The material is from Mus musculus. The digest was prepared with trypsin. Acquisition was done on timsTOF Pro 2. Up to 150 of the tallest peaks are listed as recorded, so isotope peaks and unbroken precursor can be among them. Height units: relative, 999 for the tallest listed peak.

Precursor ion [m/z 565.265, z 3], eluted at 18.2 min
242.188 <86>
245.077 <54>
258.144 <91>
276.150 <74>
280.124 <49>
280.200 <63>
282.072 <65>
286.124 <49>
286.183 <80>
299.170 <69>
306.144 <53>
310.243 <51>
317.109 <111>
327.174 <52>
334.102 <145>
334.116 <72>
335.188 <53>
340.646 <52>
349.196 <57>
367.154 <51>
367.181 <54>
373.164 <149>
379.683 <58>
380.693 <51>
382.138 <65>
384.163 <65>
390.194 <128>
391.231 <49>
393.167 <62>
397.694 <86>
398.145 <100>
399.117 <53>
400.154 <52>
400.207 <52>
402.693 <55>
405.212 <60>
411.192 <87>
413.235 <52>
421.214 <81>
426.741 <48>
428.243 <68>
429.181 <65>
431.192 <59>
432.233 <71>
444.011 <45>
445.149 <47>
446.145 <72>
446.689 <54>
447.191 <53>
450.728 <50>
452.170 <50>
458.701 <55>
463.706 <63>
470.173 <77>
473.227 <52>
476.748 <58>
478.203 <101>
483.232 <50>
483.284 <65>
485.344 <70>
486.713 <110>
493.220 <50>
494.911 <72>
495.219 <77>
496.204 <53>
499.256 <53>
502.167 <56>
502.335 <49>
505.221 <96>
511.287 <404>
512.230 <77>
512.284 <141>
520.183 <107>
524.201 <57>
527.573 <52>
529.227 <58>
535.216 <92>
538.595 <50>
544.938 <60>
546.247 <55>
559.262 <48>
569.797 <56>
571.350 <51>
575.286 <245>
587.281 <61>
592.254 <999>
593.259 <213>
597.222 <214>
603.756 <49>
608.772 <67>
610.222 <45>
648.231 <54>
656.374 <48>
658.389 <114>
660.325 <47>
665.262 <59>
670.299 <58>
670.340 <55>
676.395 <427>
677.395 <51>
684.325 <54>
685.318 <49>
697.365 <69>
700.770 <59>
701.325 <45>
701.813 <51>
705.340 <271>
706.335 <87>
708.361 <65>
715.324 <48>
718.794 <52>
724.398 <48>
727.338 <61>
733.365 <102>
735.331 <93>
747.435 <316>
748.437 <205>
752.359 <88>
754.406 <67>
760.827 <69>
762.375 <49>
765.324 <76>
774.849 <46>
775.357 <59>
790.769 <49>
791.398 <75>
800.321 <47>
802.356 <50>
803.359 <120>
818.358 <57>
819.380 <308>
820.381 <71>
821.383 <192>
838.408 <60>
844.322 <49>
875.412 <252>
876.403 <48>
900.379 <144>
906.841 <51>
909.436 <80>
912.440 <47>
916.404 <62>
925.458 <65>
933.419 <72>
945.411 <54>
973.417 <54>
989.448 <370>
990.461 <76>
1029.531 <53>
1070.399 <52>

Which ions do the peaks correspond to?
  276.150 y2
  390.194 y3
  505.221 y4
  592.254 y5
  705.340 y6
  819.380 y7
  933.419 y8
  242.188 b2
  428.243 b4
  575.286 b5
  875.412 b7
  989.448 b8
  495.219 b8++
  258.144 y2-H2O
  373.164 y3-NH3
  802.356 y7-NH3
  916.404 y8-NH3
  458.701 y8-NH3++
  511.287 b5-CH4SO
  697.365 b6-CH4SO
  486.713 b8-NH3++
  765.324 b13-H2O++
  559.262 precursor-H2O+++
  317.109 int. SDN
  334.102 int. GEM(+15.99)
  447.191 int. LGEM(+15.99)
  520.183 int. GEM(+15.99)W
  593.259 y5 iso1
  820.381 y7 iso1

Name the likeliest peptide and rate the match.
1. KLGEM(+15.99)WNNLSDNEK (0.99)

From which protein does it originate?
High mobility group protein B3 (Hmgb3, O54879), residues 126 to 139.

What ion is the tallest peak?
At m/z 592.254: y5, corresponding to the last 5 residues (SDNEK), charge 1+.